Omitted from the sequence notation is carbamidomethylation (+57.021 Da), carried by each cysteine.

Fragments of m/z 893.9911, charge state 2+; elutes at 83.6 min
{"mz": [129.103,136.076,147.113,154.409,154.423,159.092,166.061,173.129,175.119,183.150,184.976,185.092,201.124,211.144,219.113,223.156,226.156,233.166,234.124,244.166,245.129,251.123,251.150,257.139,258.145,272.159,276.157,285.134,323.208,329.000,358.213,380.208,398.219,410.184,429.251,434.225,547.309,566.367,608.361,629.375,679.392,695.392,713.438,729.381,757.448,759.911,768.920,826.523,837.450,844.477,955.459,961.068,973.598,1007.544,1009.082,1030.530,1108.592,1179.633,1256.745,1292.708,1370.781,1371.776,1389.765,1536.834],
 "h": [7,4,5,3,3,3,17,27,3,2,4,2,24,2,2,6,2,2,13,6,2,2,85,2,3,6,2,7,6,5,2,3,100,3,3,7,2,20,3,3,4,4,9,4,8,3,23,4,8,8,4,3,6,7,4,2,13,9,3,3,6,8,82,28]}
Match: IHFPLATYSPLISAEK
Match probability: 99%
Chemical formula: C85H131N19O23; Theoretical neutral mass: 1785.9665 Da; Mass error: +0.6 ppm; Bond coverage: 13 of 15; Protein match: Splicing factor 3B subunit 4 (WBGene00112300, A0A2A6D3X6); Stretches of unproven order: P10-L11, S13-A14
Explained peaks:
- b(3), 398.219
- b(2), 251.150
- y(13), 1389.765
- y(14), 1536.834
- int(IS-CO), 173.129
- int(IS), 201.124
- y(14) 2+, 768.920
- y(10), 1108.592
- y(11), 1179.633
- y(7), 757.448
- y(15) 2+, 837.450
- y(8), 844.477
- y(4), 434.225
- y(9), 1007.544
- int(HF), 285.134
- y(1)-H2O, 129.103
- a(2), 223.156
- int(ISA), 272.159
- y(1), 147.113
- imm(Y), 136.076
- b(6), 679.392
- y(13) 2+, 695.392
- y(12), 1292.708
- b(5), 608.361
- int(FPLA), 429.251
- b(3)-H2O, 380.208
- y(14)-H2O 2+, 759.911
- y(2)-H2O, 258.145
- b(9), 1030.530
- int(SP), 185.092
- int(HF-CO), 257.139
- y(5), 547.309
- int(FP), 245.129
- y(2), 276.157
- int(PL), 211.144
- int(FPL), 358.213
- int(PL-CO), 183.150

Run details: Species listed for the study: Caenorhabditis briggsae and Pristionchus pacificus. Conditions of this sample: material: whole animals (gravid adults); genotype: wild type; treatment: IgG control (rabbit IgG); time: adult; extract: immunoprecipitation. Proteolysis: trypsin. Run on Q Exactive Plus, fragmented with HCD.